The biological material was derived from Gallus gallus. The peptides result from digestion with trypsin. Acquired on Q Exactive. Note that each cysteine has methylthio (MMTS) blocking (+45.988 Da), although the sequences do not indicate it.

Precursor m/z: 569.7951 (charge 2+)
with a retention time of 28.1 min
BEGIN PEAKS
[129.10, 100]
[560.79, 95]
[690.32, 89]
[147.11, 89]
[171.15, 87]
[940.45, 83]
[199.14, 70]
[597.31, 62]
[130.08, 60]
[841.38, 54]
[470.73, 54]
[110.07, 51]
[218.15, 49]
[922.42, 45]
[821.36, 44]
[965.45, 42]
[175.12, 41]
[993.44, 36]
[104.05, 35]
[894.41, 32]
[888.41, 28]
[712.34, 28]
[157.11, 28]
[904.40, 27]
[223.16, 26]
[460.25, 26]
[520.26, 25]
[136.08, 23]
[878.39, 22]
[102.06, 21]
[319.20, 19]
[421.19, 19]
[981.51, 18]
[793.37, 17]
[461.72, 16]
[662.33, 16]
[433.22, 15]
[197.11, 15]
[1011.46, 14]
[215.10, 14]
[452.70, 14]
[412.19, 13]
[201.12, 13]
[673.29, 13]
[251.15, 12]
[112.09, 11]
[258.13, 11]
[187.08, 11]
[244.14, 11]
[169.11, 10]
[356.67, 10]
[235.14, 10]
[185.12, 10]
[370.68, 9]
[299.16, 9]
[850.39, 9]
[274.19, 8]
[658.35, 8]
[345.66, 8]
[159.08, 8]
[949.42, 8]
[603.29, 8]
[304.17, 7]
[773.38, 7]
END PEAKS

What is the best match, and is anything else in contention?
VVVEDHGVER [0.99]

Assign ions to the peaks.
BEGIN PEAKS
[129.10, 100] unknown
[560.79, 95] prec-H2O^2
[690.32, 89] unknown
[147.11, 89] unknown
[171.15, 87] a2
[940.45, 83] y8
[199.14, 70] b2
[597.31, 62] y5
[130.08, 60] unknown
[841.38, 54] y7
[470.73, 54] y8^2
[110.07, 51] Imm-H
[218.15, 49] unknown
[922.42, 45] unknown
[821.36, 44] unknown
[965.45, 42] unknown
[175.12, 41] y1
[993.44, 36] unknown
[104.05, 35] unknown
[894.41, 32] unknown
[888.41, 28] unknown
[712.34, 28] y6
[157.11, 28] y1-H2O
[904.40, 27] unknown
[223.16, 26] unknown
[460.25, 26] y4
[520.26, 25] y9^2
[136.08, 23] unknown
[878.39, 22] unknown
[102.06, 21] Imm-E
[319.20, 19] unknown
[421.19, 19] y7^2
[981.51, 18] unknown
[793.37, 17] unknown
[461.72, 16] unknown
[662.33, 16] unknown
[433.22, 15] unknown
[197.11, 15] unknown
[1011.46, 14] unknown
[215.10, 14] unknown
[452.70, 14] unknown
[412.19, 13] y7-H2O^2
[201.12, 13] unknown
[673.29, 13] unknown
[251.15, 12] unknown
[112.09, 11] Imm-R-NH3
[258.13, 11] unknown
[187.08, 11] unknown
[244.14, 11] unknown
[169.11, 10] unknown
[356.67, 10] y6^2
[235.14, 10] unknown
[185.12, 10] unknown
[370.68, 9] unknown
[299.16, 9] y5^2
[850.39, 9] unknown
[274.19, 8] unknown
[658.35, 8] unknown
[345.66, 8] unknown
[159.08, 8] unknown
[949.42, 8] unknown
[603.29, 8] unknown
[304.17, 7] unknown
[773.38, 7] unknown
END PEAKS

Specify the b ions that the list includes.
b2.

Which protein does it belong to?
Poly [ADP-ribose] polymerase (PARP4, A0A8V0XGA9), residues 471 to 480.

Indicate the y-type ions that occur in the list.
y1, y4, y5, y6, y7, y8 and y9.